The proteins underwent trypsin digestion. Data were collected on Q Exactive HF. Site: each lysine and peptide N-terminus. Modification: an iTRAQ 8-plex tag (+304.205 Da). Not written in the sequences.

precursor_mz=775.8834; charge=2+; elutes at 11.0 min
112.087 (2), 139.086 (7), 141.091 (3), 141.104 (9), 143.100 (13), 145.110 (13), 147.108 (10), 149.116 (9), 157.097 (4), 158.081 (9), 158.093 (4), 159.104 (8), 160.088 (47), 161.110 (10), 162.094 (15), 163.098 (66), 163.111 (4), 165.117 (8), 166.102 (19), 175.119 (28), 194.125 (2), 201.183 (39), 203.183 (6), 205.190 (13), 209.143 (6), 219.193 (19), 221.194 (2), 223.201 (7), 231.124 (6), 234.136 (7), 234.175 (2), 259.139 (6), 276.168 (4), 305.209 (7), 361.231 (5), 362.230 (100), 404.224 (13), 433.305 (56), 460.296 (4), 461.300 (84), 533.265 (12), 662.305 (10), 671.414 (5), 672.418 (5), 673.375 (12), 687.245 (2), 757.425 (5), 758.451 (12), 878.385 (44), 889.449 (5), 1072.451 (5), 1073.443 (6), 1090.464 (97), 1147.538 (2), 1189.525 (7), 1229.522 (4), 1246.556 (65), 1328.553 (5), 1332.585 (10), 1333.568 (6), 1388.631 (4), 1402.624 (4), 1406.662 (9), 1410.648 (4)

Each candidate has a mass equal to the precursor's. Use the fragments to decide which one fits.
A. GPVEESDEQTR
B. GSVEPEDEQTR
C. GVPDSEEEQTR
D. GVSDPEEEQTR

Answer: C

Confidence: secure, 99%
Peak assignments:
* 175.12 = y1
* 276.17 = y2
* 404.22 = y3
* 533.27 = y4
* 662.31 = y5
* 878.39 = y7
* 1090.46 = y9
* 1189.53 = y10
* 362.23 = b1
* 461.30 = b2
* 673.38 = b4
* 889.45 = b6
* 1147.54 = b8
* 158.09 = y1-NH3
* 259.14 = y2-NH3
* 1072.45 = y9-H2O
* 1073.44 = y9-NH3
* 433.31 = a2
* 687.25 = internal PDSEEE
* 112.09 = Imm-R-NH3
* 305.21 = cleaved tag